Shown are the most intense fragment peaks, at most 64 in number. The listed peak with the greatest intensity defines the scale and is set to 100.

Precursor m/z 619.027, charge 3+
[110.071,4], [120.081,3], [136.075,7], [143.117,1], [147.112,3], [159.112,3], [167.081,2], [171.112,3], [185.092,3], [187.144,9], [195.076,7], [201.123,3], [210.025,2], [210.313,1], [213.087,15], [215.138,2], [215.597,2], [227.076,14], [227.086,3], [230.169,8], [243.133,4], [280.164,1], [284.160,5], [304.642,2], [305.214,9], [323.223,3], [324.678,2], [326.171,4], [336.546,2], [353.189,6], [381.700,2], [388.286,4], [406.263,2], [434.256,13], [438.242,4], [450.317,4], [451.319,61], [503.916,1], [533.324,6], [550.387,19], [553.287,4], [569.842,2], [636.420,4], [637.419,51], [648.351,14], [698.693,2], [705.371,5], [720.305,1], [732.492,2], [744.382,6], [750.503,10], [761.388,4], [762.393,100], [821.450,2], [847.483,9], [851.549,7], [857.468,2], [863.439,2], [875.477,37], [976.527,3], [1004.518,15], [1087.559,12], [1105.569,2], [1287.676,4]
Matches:
1) [+304.2071]-EVDGGLETLSVK[+304.2071] (confidence 0.99)
Mods: a TMTpro tag on the N-terminus and a TMTpro tag on K12; Calculated mass: 1854.0595 Da; Bond coverage: 11 of 11; Precursor neutral mass: 1854.059 Da; Residues the ladder does not order: none
Annotation:
143.117  int GL-CO
171.112  int GL
187.144  int TL-CO
201.123  int LS
215.138  int TL
243.133  int LE
305.214  whole tag
406.263  a1
434.256  b1
451.319  y1
533.324  b2
550.387  y2
637.419  y3
648.351  b3
705.371  b4
732.492  y4-H2O
744.382  b5-H2O
750.503  y4
762.393  b5
847.483  a6
851.549  y5
857.468  b6-H2O
875.477  b6
976.527  a7
1004.518  b7
1087.559  b8-H2O
1105.569  b8
1287.676  b10-H2O

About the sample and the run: The peptides come from proteins digested with trypsin. Acquisition was done on Orbitrap Exploris 480. The software merged each recognised isotope cluster into one peak at charge 1.